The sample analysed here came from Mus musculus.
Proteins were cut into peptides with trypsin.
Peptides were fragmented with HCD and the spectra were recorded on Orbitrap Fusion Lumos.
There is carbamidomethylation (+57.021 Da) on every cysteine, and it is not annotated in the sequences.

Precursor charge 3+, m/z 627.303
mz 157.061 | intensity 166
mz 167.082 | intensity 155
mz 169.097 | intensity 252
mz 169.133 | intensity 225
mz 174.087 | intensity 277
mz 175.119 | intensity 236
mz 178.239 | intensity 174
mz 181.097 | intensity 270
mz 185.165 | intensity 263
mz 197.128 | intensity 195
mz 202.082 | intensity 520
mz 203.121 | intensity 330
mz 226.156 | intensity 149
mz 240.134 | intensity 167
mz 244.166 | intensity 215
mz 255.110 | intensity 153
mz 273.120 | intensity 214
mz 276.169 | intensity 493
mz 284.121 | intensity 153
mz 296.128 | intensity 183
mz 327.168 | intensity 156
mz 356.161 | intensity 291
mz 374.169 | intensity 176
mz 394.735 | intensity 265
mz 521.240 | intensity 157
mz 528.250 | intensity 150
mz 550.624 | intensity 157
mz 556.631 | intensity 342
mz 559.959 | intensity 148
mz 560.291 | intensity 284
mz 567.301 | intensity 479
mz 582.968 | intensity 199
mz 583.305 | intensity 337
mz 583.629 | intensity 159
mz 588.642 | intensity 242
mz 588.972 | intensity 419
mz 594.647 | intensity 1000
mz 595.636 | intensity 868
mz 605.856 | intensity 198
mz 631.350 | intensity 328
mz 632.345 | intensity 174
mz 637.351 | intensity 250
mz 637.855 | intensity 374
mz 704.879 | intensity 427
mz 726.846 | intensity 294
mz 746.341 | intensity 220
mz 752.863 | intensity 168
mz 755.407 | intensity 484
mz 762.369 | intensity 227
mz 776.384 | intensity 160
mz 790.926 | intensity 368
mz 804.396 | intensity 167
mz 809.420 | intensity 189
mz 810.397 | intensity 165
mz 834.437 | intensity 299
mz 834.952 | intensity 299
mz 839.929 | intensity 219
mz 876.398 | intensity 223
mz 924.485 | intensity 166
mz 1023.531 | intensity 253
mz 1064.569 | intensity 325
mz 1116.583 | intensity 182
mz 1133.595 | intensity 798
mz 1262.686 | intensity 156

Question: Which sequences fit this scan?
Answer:
* NSATFKS[Phospho]FEDRVGTIK [0.95]

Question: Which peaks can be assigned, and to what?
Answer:
594.647 parent-98^3+
1133.595 y10-98
202.082 b2
755.407 y13-98^2+
567.301 y10-98^2+
704.879 y12-98^2+
790.926 y14-98^2+
631.350 y11-98^2+
1064.569 y9
834.437 y15-98^2+
356.161 b4-18
174.087 a2
394.735 y7^2+
839.929 y14^2+
273.120 b3
374.169 b4
804.396 y13^2+
521.240 b5
255.110 b3-18

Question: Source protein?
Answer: Tumor protein D54 (Tpd52l2, Q9CYZ2), residues 174 to 189.

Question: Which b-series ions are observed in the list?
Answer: b2, b3, b4 and b5.

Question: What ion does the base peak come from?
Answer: m/z 594.647 is assigned as parent-98^3+, that is, the whole peptide after loss of phosphoric acid.

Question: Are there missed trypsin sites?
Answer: The chain stayed uncut after K6 and R11, which makes 2.